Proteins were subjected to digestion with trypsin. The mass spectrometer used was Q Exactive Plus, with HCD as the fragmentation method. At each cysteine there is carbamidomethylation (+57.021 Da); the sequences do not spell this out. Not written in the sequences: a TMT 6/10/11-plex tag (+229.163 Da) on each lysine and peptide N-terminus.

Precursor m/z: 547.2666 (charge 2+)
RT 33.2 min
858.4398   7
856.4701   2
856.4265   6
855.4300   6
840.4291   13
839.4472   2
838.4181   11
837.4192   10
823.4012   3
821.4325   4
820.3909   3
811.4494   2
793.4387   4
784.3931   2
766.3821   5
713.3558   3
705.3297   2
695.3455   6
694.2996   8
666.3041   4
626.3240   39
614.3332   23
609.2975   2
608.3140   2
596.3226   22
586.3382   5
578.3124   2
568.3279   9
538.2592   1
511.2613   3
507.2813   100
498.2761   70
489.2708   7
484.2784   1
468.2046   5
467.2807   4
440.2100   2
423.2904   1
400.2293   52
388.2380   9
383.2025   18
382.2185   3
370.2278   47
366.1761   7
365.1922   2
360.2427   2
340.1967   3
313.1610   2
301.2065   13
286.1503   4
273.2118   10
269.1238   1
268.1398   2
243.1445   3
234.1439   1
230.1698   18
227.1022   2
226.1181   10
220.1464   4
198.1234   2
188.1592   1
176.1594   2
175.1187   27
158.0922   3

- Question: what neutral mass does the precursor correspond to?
  Applying (m/z − 1.00728) × 2 yields 1092.519 Da.

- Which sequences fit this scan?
  AS[Phospho]PEPQR
Reliability: 99%

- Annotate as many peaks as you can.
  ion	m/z
y1-NH3	158.0922
y1	175.1187
internal PQ-CO	198.1234
internal PQ	226.1181
internal PE	227.1022
cleaved tag	230.1698
a1	273.2118
y2-NH3	286.1503
b1	301.2065
b2-H3PO4	370.2278
y3-H2O	382.2185
y3-NH3	383.2025
y3	400.2293
a2	440.2100
b3-H3PO4	467.2807
b2	468.2046
p-H3PO4^2	498.2761
y4-H2O	511.2613
p-H2O^2	538.2592
b4-H3PO4	596.3226
y5-H2O	608.3140
y5-NH3	609.2975
y5	626.3240
a4	666.3041
b4	694.2996
y6-H3PO4	695.3455
b6-H3PO4	821.4325

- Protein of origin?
  Large proline-rich protein BAG6 (BAG6, P46379), residues 963 to 969.

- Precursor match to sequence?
  The theoretical value, m/z 547.2657, yields a relative error of +1.7 ppm.

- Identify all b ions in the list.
  b1, b2 and b4.